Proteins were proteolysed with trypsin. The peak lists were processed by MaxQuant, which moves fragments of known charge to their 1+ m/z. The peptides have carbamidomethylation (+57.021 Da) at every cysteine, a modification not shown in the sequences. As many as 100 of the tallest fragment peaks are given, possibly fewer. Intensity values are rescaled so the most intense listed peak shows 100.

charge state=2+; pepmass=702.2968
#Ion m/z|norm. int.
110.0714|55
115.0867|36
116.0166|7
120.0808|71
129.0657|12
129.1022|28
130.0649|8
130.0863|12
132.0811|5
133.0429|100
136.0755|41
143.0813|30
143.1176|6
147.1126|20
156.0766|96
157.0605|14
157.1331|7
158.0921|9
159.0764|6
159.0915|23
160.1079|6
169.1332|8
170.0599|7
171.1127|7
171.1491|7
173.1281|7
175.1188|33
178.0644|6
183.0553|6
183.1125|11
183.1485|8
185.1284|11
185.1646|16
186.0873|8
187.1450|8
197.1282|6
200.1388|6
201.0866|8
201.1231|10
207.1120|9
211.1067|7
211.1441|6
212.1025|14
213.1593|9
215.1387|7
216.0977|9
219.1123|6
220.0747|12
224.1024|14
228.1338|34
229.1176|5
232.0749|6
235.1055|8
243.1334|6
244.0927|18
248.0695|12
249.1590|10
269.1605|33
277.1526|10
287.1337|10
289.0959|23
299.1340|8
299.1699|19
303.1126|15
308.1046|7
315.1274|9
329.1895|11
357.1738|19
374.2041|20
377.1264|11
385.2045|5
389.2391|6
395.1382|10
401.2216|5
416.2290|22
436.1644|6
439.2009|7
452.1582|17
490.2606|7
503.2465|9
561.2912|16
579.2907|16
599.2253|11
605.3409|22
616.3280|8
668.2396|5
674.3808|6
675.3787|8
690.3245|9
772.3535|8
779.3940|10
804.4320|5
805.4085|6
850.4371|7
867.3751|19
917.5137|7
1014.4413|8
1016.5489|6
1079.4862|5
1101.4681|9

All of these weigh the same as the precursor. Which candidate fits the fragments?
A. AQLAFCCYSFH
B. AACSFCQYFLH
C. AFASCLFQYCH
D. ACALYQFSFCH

(B)
Matched ions (b and y): 2 for A, 9 for B, 3 for C and 4 for D.

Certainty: high
Fragment assignments: 110.0714 immonium H | 115.0867 a_2 | 120.0808 immonium F | 133.0429 immonium C(cam) | 136.0755 immonium Y | 143.0813 b_2 | 156.0766 y_1 | 269.1605 y_2 | 303.1126 b_3 | 377.1264 int(CSF-H2O) | 395.1382 int(CSF) | 416.2290 y_3 | 436.1644 int(FCQ) | 452.1582 int(CQY) | 579.2907 y_4 | 599.2253 int(FCQY) | 690.3245 y_5-NH3 | 867.3751 y_6 | 1014.4413 y_7 | 1101.4681 y_8